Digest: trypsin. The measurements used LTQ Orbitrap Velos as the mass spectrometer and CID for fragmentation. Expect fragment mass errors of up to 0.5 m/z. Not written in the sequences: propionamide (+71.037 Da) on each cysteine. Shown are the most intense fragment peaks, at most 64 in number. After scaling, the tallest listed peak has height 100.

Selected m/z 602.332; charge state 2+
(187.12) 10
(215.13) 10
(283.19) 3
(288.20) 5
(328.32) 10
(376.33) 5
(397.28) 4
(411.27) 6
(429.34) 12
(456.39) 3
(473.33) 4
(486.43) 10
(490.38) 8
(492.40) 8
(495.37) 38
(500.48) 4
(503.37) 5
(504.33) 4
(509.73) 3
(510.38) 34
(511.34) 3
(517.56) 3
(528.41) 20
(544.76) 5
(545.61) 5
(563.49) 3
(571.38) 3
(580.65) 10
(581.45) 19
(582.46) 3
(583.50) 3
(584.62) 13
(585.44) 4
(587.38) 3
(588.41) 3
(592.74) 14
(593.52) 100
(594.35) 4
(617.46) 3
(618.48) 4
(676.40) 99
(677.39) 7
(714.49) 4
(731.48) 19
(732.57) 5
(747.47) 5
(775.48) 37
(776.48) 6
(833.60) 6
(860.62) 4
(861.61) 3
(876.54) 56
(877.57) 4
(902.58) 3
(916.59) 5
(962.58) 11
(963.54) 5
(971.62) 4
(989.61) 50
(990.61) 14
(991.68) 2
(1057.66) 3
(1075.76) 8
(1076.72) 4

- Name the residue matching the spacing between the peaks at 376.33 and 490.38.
  For a gap of 114.05, the match is asparagine (N), with residue mass 114.04.

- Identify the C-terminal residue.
  Lysine, K.

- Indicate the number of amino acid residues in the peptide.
  Residues: 12.

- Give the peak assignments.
  p-18(2+): 593.52
y7: 676.40
y9: 876.54
y10: 989.61
y10(2+): 495.37
y8: 775.48
b5-18: 510.38
b5: 528.41
b6-18: 581.45
y10 isotope: 990.61
b4: 429.34
y10-18(2+): 486.43
b3: 328.32
b2: 215.13
a2: 187.12
y5: 490.38
y7 isotope: 677.39
y8 isotope: 776.48
b4-18: 411.27
y4: 376.33
y9 isotope: 877.57
y5-17: 473.33
a5: 500.48
b7: 714.49
y10-18: 971.62
y6-17: 588.41
b6-18 isotope: 582.46
b11: 1057.66
y6-18: 587.38

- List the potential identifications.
  TLLTVADNTGAK, probability 0.99

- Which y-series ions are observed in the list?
  y4, y5, y7, y8, y9 and y10.

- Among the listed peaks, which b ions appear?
  b2, b3, b4, b5, b7 and b11.

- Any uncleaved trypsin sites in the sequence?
  The peptide contains none.